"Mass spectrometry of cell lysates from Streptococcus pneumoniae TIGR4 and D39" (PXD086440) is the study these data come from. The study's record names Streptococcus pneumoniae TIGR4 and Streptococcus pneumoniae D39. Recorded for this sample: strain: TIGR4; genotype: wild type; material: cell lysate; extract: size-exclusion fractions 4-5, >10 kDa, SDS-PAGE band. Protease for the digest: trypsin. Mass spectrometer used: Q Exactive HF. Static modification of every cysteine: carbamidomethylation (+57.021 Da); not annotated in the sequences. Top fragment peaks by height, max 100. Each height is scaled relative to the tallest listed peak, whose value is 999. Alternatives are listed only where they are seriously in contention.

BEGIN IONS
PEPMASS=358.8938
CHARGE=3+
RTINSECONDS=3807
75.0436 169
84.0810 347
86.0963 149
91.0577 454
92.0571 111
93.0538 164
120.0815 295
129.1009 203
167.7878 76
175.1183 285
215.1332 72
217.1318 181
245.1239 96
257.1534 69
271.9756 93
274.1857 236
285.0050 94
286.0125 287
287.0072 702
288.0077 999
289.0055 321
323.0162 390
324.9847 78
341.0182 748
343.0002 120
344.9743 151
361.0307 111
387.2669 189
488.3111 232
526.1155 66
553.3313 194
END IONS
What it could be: {"KIPFTTLVR": "secure"}
PTMs: none | Precursor mass error: -0.1 ppm | Protein: DNA-directed RNA polymerase subunit beta (rpoB, Q04IK6) | Residues: 189-197 | Precursor neutral mass: 1073.660 Da | Order taken from the database: K1-T5
Matched peaks: {"84.0810": "Imm-K-NH3", "120.0815": "Imm-F", "175.1183": "y(1)", "274.1857": "y(2)", "488.3111": "y(4)", "387.2669": "y(3)", "86.0963": "Imm-L/I"}